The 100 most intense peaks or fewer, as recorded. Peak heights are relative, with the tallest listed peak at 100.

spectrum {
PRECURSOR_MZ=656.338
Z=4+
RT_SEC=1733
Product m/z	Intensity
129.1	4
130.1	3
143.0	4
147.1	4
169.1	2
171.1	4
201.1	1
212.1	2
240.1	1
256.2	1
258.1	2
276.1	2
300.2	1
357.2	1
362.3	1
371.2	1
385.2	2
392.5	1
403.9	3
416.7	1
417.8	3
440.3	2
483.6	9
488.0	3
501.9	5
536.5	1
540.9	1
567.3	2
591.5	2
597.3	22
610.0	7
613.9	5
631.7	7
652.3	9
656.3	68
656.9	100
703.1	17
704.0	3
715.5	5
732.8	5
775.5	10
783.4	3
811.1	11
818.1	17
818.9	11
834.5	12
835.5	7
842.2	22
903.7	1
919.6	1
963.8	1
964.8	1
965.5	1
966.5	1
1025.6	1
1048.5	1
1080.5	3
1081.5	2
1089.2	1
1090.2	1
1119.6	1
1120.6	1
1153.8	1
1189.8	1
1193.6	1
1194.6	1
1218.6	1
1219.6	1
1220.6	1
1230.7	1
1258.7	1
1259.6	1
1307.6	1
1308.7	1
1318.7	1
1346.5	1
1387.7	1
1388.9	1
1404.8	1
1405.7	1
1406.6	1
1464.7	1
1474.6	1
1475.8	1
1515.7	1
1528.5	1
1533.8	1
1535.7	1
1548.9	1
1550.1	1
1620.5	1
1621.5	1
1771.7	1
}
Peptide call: VAEQLRHPASEPNLDLERYQEK
Match probability: 99%
Mods: none; Elemental formula: C113H180N34O38; Calculated monoisotopic mass: 2621.3198 Da; Protein match: Microtubule-actin cross-linking factor 1, isoforms 1/2/3/4 (Macf1, Q9QXZ0)
What each peak is: y1-H2O 129.1; a2 143.0; y1 147.1; b2 171.1; y2-H2O 258.1; y2 276.1; b3 300.2; y5++ 362.3; b7++ 417.8; y7++ 483.6; b9++ 501.9; y4 567.3; y9++ or y15+++ 597.3; b11++ 610.0; prec-H2O++++ 652.3; y11++ 703.1; b13++ 715.5; y18+++ 732.8; y19+++ 775.5; b20+++ 783.4; y13++ 811.1; y20+++ 818.1; b7 834.5; y21+++ 842.2; y16++ 963.8; y7 965.5; y7 iso1 966.5; y8 1080.5; y8 iso1 1081.5; y18-H2O++ 1089.2; y9 1193.6; y9 iso1 1194.6; b11 1218.6; y11 1404.8; y11 iso1 1405.7; y12 1533.8

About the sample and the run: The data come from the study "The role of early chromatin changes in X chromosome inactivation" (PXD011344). The material is from Mus musculus. Sample conditions: strain: TX1072 female embryonic stem cell line or derived clone; material: embryonic stem cell nuclear extract; extract: anti-FLAG immunoprecipitation, on-bead digest. Protein digestion was performed with trypsin. The spectra come from Orbitrap Fusion, and fragmentation was by HCD. The fragment scans are low resolution (about ±0.5 m/z).